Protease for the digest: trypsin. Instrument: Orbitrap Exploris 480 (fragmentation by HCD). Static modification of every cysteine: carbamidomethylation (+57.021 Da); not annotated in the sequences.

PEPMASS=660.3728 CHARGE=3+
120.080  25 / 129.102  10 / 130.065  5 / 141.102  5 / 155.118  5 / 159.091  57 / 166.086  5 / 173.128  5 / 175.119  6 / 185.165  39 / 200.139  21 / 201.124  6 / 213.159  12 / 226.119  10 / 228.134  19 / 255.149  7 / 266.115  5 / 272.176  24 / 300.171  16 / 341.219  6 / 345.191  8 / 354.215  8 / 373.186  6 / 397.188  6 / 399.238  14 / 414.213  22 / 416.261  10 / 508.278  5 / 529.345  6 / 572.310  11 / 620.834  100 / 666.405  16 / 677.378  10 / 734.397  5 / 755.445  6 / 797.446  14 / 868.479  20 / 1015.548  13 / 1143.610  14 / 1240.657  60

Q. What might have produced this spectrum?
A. VIWLNLPGAFAMHIIQR
Match probability: 99%

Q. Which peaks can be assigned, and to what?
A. 120.080 is F immonium | 159.091 is W immonium | 175.119 is y1 | 185.165 is a2 | 200.139 is int. LN-28 | 213.159 is b2 | 226.119 is int. PGA | 228.134 is int. LN | 272.176 is int. IW-28 | 300.171 is int. IW | 341.219 is int. LNL | 373.186 is int. PGAF | 399.238 is b3 | 414.213 is int. WLN | 416.261 is y3 | 508.278 is y8^2 | 529.345 is y4 | 572.310 is y10^2 | 620.834 is y11^2 | 666.405 is y5 | 677.378 is y12^2 | 734.397 is y13^2 | 797.446 is y6 | 868.479 is y7 | 1015.548 is y8 | 1143.610 is y10 | 1240.657 is y11

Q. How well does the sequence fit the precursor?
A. theoretical_mz=660.3731; error=-0.5 ppm.

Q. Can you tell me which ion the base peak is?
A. Peak m/z 620.834 -> y11^2: the last 11 residues (PGAFAMHIIQR), charge 2+.